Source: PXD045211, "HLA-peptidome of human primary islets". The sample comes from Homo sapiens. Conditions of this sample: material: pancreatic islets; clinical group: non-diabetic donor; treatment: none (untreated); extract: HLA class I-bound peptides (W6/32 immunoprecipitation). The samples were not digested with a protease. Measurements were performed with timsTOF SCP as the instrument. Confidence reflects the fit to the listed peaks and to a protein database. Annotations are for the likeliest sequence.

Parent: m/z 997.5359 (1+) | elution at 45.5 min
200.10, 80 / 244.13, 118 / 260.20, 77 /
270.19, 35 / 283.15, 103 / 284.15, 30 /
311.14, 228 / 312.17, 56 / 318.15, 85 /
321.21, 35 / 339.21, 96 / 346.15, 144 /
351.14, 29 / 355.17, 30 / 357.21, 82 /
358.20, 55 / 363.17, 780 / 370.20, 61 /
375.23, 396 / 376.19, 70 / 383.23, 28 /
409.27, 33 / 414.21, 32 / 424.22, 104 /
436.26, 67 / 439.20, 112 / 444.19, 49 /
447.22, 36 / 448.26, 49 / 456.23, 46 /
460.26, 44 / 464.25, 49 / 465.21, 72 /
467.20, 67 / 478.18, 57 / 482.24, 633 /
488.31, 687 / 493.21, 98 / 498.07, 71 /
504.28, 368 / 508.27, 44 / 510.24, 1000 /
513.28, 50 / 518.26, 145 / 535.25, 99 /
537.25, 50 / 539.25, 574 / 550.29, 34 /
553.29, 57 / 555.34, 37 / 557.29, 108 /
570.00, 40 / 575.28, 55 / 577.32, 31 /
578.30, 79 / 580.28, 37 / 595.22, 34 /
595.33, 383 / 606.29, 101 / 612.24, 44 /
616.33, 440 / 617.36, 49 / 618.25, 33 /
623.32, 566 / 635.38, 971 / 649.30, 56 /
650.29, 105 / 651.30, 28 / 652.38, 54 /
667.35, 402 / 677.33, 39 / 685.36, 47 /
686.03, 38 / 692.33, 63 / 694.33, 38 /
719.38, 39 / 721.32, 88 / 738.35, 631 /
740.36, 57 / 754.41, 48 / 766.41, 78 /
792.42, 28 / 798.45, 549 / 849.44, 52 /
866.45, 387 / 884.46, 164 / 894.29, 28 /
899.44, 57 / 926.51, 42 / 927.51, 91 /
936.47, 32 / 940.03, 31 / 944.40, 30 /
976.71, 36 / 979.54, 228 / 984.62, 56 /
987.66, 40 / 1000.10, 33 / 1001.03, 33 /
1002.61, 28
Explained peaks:
260.20	y2
375.23	y3
488.31	y4
635.38	y5
798.45	y6
926.51	y7
200.10	b2
363.17	b3
510.24	b4
623.32	b5
738.35	b6
866.45	b7
357.21	y3-H2O
617.36	y5-H2O
493.21	b4-NH3
606.29	b5-NH3
721.32	b6-NH3
482.24	a4
595.33	a5
979.54	parent-H2O
244.13	internal-DK
283.15	internal-YF-CO
311.14	internal-YF
376.19	internal-FLD
424.22	internal-YFL
439.20	internal-QYF
504.28	internal-FLDK
539.25	internal-YFLD
284.15	internal-YF-CO M+1
Assignment: AQYFLDKI - 0.99
Modifications: none
Calculated mass: 996.5280 Da
Cleavages seen: 7 of 7
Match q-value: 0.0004
From protein: Guanine nucleotide-binding protein G(s) subunit alpha isoforms short (GNAS, P63092)
Residues: 175-182
Residues the ladder does not order: none